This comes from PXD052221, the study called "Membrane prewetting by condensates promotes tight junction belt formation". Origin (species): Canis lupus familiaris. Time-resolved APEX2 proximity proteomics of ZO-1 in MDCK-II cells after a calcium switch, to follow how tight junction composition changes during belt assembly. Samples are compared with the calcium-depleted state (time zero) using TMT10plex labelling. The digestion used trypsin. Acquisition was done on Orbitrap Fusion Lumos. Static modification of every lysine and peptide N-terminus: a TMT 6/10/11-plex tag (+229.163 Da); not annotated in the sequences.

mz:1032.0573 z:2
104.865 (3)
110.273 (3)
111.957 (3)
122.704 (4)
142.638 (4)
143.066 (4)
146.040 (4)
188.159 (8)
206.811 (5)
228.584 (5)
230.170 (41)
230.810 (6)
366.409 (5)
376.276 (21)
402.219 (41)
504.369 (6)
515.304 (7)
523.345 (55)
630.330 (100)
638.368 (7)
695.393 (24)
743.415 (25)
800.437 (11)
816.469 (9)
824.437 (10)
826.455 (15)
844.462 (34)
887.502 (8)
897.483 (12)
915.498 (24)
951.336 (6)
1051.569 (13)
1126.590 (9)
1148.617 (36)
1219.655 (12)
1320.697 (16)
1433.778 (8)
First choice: GDLDLTAPNLEGDFK
Certainty: 99%
Precursor error: +0.6 ppm | Share of listed intensity explained: 87% | Bond coverage: 13 of 14 | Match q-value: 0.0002 | Protein: AHNAK nucleoprotein (AHNAK, A0A8C0MJ24) | Protein positions: 3553-3567 | Organism: Canis lupus | Order not fixed by the main ion series: G1-D2
Peak assignments:
376.276  y1
523.345  y2
638.368  y3
695.393  y4
824.437  y5
1051.569  y7
1148.617  y8
1219.655  y9
1320.697  y10
1433.778  y11
402.219  b2
515.304  b3
630.330  b4
743.415  b5
844.462  b6
915.498  b7
1126.590  b9
826.455  b6-H2O
897.483  b7-H2O
816.469  a6
887.502  a7
230.170  intact tag